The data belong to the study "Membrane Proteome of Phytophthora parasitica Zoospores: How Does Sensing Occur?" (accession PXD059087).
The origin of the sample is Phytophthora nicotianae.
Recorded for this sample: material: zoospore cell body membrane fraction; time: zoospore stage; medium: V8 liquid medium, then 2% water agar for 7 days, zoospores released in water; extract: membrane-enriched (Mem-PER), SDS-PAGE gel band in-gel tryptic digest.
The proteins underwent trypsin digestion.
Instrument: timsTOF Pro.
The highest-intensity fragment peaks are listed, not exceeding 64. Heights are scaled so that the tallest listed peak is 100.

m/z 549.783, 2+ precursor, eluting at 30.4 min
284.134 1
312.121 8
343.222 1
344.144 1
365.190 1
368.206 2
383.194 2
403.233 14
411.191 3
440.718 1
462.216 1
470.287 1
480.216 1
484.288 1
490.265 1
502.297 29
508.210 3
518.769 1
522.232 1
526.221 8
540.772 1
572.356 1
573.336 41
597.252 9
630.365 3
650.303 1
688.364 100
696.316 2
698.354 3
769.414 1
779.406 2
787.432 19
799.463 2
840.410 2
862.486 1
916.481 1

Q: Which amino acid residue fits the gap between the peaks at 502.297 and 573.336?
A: The two peaks differ by 71.039; this matches alanine (A), residue mass 71.037.

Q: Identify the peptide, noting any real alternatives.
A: (-17.03)-QAEVDAVLDR, probability 0.90

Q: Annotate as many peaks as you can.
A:
mz,ion
312.121,b3
344.144,internal-EVD
383.194,a4
403.233,y3
411.191,b4
484.288,y4-H2O
502.297,y4
508.210,b5-H2O
526.221,b5
540.772,precursor-H2O^2
573.336,y5
597.252,b6
688.364,y6
696.316,b7
769.414,y7-H2O
787.432,y7
916.481,y8